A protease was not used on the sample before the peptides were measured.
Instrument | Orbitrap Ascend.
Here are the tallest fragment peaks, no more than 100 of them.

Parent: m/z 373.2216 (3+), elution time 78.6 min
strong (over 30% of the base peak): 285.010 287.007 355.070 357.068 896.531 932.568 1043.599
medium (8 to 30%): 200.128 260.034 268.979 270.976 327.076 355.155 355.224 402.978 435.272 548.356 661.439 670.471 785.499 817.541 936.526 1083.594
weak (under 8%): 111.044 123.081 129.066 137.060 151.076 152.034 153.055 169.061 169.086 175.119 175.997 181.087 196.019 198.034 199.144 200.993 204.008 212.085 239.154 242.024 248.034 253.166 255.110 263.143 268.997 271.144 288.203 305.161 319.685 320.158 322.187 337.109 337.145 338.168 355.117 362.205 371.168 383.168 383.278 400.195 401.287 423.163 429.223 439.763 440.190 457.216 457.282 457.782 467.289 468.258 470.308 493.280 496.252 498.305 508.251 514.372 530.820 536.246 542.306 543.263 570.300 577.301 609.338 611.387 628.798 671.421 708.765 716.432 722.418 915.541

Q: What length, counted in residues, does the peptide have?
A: Residue count: 9.

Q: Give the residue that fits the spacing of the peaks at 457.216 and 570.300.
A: The spacing of 113.084 matches leucine or isoleucine (L/I), whose residue mass is 113.084.

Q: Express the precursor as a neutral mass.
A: Using (m/z − 1.00728) × 3, the mass is 1116.643 Da.

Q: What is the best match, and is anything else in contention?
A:
1) GQDRILIRF	almost certain, 99%

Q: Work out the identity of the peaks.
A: 169.061 b2-NH3 | 305.161 y2-NH3 | 322.187 y2 | 383.278 int(RIL) | 400.195 int(QDR) | 429.223 a4 | 435.272 y3 | 440.190 b4-NH3 | 457.216 b4 | 457.782 y7-H2O²⁺ | 498.305 int(DRIL) | 530.820 y8²⁺ | 542.306 a5 | 548.356 y4 | 570.300 b5 | 661.439 y5 | 817.541 y6 | 915.541 y7-NH3 | 932.568 y7 | 1043.599 y8-NH3